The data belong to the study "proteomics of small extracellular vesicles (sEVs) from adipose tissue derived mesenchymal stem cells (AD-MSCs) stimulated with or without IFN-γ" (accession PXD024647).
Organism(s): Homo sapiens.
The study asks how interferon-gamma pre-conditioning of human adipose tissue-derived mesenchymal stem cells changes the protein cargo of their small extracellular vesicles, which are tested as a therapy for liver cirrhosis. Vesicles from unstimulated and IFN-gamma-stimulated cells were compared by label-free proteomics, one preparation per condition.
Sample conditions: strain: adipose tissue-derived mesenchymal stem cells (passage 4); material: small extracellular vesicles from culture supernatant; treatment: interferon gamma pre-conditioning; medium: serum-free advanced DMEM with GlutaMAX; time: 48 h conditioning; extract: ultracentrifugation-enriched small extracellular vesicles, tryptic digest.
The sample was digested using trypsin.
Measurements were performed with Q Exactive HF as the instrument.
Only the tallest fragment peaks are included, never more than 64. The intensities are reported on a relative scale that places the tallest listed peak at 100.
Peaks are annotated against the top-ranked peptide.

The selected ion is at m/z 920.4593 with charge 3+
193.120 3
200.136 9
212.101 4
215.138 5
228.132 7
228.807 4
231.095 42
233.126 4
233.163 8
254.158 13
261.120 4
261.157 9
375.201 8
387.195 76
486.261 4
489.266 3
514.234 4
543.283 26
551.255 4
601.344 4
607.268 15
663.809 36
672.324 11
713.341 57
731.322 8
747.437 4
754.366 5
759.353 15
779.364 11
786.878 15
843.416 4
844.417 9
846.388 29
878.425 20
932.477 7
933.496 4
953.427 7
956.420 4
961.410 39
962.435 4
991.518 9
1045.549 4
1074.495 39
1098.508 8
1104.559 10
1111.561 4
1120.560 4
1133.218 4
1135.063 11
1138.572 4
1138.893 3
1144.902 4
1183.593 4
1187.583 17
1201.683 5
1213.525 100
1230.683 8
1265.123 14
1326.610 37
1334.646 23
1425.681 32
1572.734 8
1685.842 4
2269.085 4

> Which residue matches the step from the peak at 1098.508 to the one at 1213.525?
Spacing 115.017 -> aspartate (D), residue mass 115.027.

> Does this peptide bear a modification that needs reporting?
Modifications to report: none.

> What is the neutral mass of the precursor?
(m/z − 1.00728) × 3 = 2758.356 Da.

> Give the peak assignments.
mz,ion
231.095,y2+
387.195,y3+
486.261,y4+
543.283,y5+
672.324,y6+
759.353,y7+
846.388,y8+
961.410,y9+
1074.495,y10+
1187.583,y11+
1334.646,y12+
261.120,b2+
754.366,b7+
956.420,b9+
1098.508,b11+
1213.525,b12+
1326.610,b13+
1425.681,b14+
1572.734,b15+
1685.842,b16+
1265.123,b24++
233.126,a2+
233.163,internal-FL-CO
254.158,internal-RP
261.157,internal-FL
489.266,internal-FLID

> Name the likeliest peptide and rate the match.
YPPPAVESDAADIVFLIDSSEGVRPD 0.90; PYPPAVESDAADIVFLIDSSEGVRPD 0.10
The order of two neighbouring residues is in doubt.

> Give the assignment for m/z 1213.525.
mz=1213.525; ion=b12+; description=the first 12 residues (YPPPAVESDAAD), charge 1+

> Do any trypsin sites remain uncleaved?
None.